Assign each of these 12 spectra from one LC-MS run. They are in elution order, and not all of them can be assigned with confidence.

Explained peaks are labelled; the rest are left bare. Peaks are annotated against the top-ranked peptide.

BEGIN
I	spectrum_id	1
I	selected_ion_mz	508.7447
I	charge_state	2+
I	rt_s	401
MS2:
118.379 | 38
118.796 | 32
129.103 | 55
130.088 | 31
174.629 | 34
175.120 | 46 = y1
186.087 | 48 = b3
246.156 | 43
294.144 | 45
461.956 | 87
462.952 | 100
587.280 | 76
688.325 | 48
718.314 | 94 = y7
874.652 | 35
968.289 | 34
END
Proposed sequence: GGALGGANDER
Chance of being right: 0.70
Other candidates: none in contention

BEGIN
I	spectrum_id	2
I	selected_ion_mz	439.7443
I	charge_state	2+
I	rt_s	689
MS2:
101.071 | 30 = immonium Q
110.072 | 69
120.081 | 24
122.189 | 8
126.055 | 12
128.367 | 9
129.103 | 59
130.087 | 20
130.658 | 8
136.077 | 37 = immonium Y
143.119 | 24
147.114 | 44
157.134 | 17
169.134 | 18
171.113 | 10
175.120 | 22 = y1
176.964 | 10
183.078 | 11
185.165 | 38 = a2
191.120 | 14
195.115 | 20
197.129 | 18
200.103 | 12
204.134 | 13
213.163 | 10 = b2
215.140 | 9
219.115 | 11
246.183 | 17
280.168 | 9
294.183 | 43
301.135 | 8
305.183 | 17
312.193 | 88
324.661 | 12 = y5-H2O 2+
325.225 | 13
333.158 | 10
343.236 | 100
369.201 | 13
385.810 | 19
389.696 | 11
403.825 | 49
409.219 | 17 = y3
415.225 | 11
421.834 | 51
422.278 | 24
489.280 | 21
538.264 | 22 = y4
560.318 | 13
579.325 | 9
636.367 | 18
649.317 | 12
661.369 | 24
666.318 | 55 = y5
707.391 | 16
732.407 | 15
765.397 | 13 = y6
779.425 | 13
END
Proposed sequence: LVQEYAR
Chance of being right: 0.80
Other candidates: none in contention

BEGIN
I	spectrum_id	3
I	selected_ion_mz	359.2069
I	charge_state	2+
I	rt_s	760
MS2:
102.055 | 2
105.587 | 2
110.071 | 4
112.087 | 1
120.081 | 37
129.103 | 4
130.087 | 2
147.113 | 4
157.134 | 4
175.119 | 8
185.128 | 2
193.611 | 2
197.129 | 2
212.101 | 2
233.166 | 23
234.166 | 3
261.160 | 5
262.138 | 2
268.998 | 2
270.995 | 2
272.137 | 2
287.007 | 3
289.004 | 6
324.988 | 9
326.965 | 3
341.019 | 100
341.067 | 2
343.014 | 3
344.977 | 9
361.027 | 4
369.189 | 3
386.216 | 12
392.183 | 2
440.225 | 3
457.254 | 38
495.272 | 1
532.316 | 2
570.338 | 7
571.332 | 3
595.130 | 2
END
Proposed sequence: unassigned

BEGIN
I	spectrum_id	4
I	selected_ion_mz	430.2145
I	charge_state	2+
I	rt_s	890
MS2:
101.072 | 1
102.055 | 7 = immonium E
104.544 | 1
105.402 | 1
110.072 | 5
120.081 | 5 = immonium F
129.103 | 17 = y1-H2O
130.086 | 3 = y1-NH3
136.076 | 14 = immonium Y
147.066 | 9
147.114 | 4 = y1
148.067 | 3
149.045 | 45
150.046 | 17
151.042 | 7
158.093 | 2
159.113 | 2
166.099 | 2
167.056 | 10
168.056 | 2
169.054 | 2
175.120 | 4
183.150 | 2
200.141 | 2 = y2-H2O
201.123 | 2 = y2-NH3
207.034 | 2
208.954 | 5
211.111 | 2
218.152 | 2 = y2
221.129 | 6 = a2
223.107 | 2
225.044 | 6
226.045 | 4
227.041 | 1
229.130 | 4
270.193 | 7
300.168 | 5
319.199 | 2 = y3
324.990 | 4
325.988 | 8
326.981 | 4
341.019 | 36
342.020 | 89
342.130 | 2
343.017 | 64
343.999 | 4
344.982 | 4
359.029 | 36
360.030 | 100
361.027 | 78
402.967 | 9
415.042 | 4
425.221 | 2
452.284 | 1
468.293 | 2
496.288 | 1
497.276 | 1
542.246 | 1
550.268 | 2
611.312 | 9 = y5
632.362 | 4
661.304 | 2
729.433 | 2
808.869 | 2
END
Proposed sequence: TFYETAK
Chance of being right: 0.65
Other candidates: none in contention

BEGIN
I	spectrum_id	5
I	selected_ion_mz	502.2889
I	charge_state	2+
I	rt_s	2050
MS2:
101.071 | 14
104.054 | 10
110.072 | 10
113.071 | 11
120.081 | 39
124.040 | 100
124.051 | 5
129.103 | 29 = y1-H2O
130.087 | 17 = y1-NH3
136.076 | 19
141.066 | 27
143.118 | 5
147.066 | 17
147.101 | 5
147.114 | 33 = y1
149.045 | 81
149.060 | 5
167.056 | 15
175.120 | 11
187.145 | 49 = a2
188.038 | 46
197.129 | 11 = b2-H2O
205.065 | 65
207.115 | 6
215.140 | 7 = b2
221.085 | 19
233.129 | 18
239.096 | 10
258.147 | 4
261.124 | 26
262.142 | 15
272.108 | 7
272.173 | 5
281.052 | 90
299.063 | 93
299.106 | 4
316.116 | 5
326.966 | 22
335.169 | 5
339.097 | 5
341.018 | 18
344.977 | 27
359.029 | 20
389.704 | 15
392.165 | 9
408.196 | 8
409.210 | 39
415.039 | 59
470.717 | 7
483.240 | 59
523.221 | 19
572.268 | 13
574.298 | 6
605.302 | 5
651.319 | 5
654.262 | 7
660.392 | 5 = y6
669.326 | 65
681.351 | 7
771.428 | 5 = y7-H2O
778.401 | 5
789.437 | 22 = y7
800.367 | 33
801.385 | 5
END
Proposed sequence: TIEGEILTK
Chance of being right: 0.55
Other candidates: none in contention
Apparently also in the isolation window: GM[Oxidation]MPYFDK (2+, m/z 502.72): b2 205.065, y3 409.210, y4 572.268, y5 669.326, y6 800.367

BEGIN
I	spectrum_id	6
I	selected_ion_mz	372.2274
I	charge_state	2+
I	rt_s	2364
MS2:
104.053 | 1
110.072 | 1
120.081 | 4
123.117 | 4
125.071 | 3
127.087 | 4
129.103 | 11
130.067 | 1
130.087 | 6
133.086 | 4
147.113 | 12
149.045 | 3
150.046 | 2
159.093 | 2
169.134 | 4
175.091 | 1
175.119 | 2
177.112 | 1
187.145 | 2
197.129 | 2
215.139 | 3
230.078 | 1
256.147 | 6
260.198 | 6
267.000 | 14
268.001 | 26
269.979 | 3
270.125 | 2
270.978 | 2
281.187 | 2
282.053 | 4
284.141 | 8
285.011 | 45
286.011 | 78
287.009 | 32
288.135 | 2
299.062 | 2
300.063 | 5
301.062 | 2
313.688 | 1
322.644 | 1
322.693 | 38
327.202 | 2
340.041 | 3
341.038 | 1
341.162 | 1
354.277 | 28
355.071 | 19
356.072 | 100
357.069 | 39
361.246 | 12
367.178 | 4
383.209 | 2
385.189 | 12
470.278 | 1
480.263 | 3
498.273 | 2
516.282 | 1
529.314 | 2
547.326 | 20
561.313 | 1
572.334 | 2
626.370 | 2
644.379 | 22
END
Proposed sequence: none found

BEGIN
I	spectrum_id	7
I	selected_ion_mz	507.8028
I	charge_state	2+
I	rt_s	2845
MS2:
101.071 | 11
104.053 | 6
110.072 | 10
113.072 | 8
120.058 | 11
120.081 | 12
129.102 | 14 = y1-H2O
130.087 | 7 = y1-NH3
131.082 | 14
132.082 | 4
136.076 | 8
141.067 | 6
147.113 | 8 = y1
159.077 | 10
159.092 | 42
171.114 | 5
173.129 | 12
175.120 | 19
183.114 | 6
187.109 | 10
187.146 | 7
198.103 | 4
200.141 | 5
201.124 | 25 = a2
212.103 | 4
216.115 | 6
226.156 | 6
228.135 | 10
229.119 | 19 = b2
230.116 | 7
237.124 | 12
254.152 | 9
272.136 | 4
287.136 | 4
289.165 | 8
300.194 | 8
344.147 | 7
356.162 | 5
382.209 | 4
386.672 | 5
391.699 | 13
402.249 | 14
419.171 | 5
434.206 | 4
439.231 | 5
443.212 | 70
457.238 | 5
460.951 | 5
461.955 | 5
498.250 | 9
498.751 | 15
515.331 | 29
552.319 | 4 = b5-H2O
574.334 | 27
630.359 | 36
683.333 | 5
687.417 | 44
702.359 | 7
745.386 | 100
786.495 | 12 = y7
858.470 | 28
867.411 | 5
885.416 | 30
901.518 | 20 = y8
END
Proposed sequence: LDKVNNALK
Chance of being right: 0.40
Other candidates: none in contention
Apparently also in the isolation window: GTIDDLLNR (2+, m/z 508.77): b2 159.077, y1 175.120, y2 289.165, y3 402.249, y4 515.331, y5 630.359, y6 745.386, y7 858.470

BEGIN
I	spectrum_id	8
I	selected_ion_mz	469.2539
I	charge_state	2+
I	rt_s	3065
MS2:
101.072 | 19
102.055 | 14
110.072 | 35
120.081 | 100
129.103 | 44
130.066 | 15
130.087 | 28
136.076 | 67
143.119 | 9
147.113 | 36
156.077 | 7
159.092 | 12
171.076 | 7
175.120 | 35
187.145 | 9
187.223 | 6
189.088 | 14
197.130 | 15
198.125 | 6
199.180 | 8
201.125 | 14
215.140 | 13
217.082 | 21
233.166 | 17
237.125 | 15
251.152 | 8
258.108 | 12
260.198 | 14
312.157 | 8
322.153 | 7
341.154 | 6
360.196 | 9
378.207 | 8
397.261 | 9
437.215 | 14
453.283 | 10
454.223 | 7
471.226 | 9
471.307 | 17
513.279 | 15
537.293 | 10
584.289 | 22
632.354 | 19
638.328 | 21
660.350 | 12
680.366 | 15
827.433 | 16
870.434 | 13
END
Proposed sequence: none found

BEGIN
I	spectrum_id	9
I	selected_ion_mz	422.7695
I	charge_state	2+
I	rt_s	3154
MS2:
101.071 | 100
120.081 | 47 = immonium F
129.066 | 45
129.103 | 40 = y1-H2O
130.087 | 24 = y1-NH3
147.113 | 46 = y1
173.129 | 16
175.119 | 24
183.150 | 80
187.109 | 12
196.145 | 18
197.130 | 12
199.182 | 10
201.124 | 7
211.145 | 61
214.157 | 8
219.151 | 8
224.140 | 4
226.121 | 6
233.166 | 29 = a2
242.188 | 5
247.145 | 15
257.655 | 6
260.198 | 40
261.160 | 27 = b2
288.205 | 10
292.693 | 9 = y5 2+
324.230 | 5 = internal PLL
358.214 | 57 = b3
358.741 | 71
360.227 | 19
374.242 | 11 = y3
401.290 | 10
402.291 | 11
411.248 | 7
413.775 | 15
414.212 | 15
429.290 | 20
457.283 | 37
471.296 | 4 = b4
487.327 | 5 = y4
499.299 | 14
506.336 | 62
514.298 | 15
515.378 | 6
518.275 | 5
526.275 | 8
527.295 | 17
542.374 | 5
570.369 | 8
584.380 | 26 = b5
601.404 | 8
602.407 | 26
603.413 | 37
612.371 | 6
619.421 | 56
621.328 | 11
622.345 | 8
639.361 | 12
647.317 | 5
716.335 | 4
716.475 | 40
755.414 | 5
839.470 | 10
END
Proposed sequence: IFPLLNK
Chance of being right: 0.65
Other candidates: none in contention

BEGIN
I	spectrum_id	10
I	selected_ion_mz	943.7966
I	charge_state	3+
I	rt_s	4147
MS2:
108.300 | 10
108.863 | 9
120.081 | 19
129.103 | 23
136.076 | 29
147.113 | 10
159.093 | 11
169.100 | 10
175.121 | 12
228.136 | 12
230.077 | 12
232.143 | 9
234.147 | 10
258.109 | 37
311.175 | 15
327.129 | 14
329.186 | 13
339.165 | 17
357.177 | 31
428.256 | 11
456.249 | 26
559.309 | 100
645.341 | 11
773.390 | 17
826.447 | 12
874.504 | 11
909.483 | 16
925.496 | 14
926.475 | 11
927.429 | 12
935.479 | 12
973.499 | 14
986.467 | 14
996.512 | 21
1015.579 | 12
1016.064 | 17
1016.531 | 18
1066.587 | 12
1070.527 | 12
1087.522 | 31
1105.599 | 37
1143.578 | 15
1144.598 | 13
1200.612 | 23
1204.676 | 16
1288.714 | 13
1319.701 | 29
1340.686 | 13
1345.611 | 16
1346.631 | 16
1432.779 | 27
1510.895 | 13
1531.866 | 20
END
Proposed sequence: no reliable match
A peptide near this m/z would explain some peaks: EGAVVIDVGINYVPDISK (2+, m/z 944.51): y1 147.113, y2 234.147, b3 258.109, b4 357.177, b5 456.249, y5 559.309, y8 935.479

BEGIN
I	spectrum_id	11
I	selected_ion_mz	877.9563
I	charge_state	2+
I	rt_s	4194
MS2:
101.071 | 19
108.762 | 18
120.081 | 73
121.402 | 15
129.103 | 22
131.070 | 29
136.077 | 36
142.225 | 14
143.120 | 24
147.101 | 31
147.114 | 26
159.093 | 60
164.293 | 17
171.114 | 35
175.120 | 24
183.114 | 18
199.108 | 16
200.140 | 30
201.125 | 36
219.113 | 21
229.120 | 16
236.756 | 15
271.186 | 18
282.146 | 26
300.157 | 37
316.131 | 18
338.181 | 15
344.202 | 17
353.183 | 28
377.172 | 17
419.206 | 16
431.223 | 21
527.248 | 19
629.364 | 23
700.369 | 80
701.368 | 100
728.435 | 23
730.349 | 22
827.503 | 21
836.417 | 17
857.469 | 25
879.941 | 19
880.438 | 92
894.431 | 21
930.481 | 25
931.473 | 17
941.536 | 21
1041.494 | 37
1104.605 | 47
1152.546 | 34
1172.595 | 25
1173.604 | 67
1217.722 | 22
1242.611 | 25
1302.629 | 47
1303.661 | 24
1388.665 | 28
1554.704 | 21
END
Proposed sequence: not identified

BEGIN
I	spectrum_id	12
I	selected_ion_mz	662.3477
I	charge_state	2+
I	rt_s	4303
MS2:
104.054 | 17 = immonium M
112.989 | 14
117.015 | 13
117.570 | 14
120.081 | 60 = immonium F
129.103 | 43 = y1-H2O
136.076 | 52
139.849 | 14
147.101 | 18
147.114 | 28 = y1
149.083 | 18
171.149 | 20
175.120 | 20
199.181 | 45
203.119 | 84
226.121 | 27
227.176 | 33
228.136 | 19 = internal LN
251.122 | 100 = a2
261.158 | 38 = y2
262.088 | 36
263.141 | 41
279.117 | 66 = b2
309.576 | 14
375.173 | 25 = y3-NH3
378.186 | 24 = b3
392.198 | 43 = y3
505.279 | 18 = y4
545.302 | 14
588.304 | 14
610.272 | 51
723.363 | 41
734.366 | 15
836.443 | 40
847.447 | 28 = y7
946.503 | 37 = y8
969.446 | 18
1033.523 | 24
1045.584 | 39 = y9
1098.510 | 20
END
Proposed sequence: FMVVLNDLMNK
Chance of being right: 0.98
Other candidates: none in contention

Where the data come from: The analysed material came from Saccharomyces cerevisiae. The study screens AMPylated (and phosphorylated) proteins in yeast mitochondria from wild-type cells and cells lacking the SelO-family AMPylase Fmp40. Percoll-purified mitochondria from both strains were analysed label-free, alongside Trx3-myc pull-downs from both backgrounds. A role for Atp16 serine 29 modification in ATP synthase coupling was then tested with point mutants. The digestion used trypsin. Fragmentation mode: HCD.